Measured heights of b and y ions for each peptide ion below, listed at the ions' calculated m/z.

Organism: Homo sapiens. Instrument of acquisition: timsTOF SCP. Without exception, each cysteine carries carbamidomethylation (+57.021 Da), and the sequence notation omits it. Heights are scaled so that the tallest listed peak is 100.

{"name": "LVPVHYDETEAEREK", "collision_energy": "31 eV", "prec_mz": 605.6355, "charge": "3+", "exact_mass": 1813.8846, "m_z": [991.469,862.427,851.408,801.873,761.379,703.813,635.283,632.336,561.299,431.717,310.213,213.160], "rel_int": [52,28,44,66,48,69,33,31,100,49,44,35], "ann": ["y8","y7","y14++","y13++","y6","y11++","y10++","y5","y4","y7++","b3","b2"]}

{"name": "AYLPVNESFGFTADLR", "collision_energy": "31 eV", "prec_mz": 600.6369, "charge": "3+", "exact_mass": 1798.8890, "m_z": [1326.636,926.473,779.405,726.859,722.383,575.315,474.267,445.245,403.230,288.203], "rel_int": [5,37,74,48,52,100,45,55,66,44], "ann": ["b12","y8","y7","y13++","y6","y5","y4","b4","y3","y2"]}

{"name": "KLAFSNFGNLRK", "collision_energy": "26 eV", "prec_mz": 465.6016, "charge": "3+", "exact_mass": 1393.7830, "m_z": [1153.611,1092.584,1082.574,935.506,848.474,808.435,734.431,661.367,633.851,624.846,587.362,577.309,547.324,541.791,530.341,468.257,460.292,424.741,416.298,367.719,313.223,303.214,294.185,274.166], "rel_int": [31,35,3,59,11,13,57,67,38,49,97,73,12,41,100,35,54,39,31,57,40,33,54,33], "ann": ["y10","b10","y9","y8","y7","b7","y6","b6","y11++","b11++","y5","y10++","b5","y9++","y4","y8++","b4","y7++","y3","y6++","b3","y2","y5++","b5++"]}

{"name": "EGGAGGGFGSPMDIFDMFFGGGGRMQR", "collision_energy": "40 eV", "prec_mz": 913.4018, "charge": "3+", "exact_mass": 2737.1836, "m_z": [1184.027,1155.516,1053.471,981.445,761.384,690.284,633.263,556.775,372.151], "rel_int": [55,77,99,76,8,75,24,100,60], "ann": ["y22++","y21++","y19++","y17++","y7","b9","b8","y10++","b5"]}

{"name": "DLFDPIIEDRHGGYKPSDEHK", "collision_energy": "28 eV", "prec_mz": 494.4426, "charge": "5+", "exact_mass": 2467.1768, "m_z": [1117.527,989.492,943.477,940.966,884.424,840.421,827.882,814.435,763.361,712.326,705.847,615.273,588.266,528.241,491.214,356.667,284.172], "rel_int": [29,15,31,45,67,26,15,14,100,35,61,18,48,44,26,88,13], "ann": ["y10","y17++","b8","y16++","y15++","y7","y14++","b7","y13++","y6","y12++","y5","b5","y4","b4","y6++","y2"]}

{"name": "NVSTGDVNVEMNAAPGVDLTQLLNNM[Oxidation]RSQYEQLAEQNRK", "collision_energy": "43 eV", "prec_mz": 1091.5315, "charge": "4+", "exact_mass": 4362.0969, "m_z": [1402.627,1260.552,1115.580,886.427,787.358,673.315,574.247,402.198,301.151], "rel_int": [33,42,24,66,86,49,44,100,37], "ann": ["b14","b12","y9","b9","b8","b7","b6","b4","b3"]}

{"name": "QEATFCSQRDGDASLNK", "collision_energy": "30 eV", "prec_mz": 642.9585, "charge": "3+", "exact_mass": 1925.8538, "m_z": [899.905,835.384,799.865,749.341,675.807,595.792,577.262,552.276,430.193,329.146,324.172,258.108], "rel_int": [100,60,62,84,68,75,29,74,30,55,80,55], "ann": ["y16++","y15++","y14++","y13++","y12++","y11++","b5","y10++","b4","b3","y6++","b2"]}

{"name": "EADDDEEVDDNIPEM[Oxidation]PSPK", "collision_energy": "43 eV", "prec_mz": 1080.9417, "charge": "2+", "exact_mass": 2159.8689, "m_z": [1360.502,1247.418,903.321,804.253,801.381,431.141,428.250], "rel_int": [87,56,16,100,75,69,95], "ann": ["b12","b11","b8","b7","y7","b4","y4"]}

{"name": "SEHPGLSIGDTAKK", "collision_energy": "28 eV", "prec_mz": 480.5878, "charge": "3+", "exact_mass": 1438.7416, "m_z": [1086.615,993.464,989.563,878.437,821.415,819.457,732.425,708.331,621.299,619.341,612.341,562.320,543.811,508.215,495.285,451.194,447.293,410.232,354.669,354.141,346.245,310.174,275.208,254.611], "rel_int": [11,17,7,11,16,2,40,61,46,100,8,27,29,23,18,21,38,37,35,34,13,14,15,10], "ann": ["y11","b10","y10","b9","b8","y8","y7","b7","b6","y6","y12++","y5","y11++","b5","y10++","b4","y4","y8++","b7++","b3","y3","y6++","y2","b5++"]}

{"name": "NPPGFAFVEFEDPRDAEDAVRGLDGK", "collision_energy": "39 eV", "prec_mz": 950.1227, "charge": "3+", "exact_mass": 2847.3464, "m_z": [1351.628,1350.600,1319.133,1168.561,1052.966,945.453,830.420,807.398,749.884,584.283,513.246,366.177], "rel_int": [43,47,22,19,31,39,58,62,100,51,55,53], "ann": ["b25++","b12","y24++","y21++","b19++","y17++","b8","y15++","y14++","b6","b5","b4"]}

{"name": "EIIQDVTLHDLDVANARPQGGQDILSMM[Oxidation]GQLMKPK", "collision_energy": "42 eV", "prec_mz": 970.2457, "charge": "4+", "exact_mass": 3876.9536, "m_z": [1301.151,1279.657,1186.104,1166.573,1079.541,1049.563,912.504,874.447,801.465,799.420,698.372,696.874,640.332,616.385,599.304,503.301,484.277,372.261,356.218,244.166], "rel_int": [37,7,7,52,51,39,40,43,51,71,69,73,100,54,65,85,53,44,48,92], "ann": ["y24++","y11","b22++","y10","y9","b9","b8","b16++","y7","b7","b6","y12++","y11++","y5","b5","y4","b4","y3","b3","y2"]}

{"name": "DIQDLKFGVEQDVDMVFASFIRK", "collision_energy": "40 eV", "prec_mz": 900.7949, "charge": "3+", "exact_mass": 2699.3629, "m_z": [1312.708,1098.613,1016.541,994.501,967.572,917.473,916.940,892.456,868.504,860.451,801.886,744.372,721.436,656.858,650.398,607.324,585.288,563.366,549.810,472.204,434.756,416.298,357.177], "rel_int": [31,49,34,32,100,37,46,56,54,25,50,51,52,59,23,85,70,34,84,70,85,51,33], "ann": ["y11","y9","b9","y17++","y8","b8","b16++","y15++","y7","b7","b14++","b13++","y6","y11++","y5","y10++","b5","y4","y9++","b4","y7++","y3","b3"]}